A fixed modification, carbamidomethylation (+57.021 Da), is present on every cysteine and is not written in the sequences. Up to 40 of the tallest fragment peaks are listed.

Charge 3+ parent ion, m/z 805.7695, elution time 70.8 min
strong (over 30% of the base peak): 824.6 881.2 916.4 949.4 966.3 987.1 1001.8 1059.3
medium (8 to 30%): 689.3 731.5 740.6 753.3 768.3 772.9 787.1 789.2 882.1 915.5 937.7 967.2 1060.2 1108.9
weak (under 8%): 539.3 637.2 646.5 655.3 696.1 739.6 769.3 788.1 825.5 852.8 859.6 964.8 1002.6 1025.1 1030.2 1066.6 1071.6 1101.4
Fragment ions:
y6: 731.5
y12^2: 689.3
y13^2: 753.3
y14^2: 789.2
y15^2: 824.6
y16^2: 881.2
y17^2: 937.7
y18^2: 966.3
y19^2: 1001.8
y20^2: 1059.3
y21^2: 1108.9
y21^3: 739.6
b8: 655.3
b9: 768.3
Best candidate: AGAVN(+0.98)AGLLAAQILSAFDEDLARK
Est. probability: 0.75
Lower-ranked matches: something unlisted (0.25)

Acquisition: The specimen is from Bacillus subtilis subsp. subtilis str. 168. Sample conditions: strain: 168 trp+; material: cells (intracellular proteins); extract: Lys-C digest; method: LTQ Orbitrap Elite, CID. Fragmented using CID. Fragment masses are of low resolution, good to about 0.5 m/z.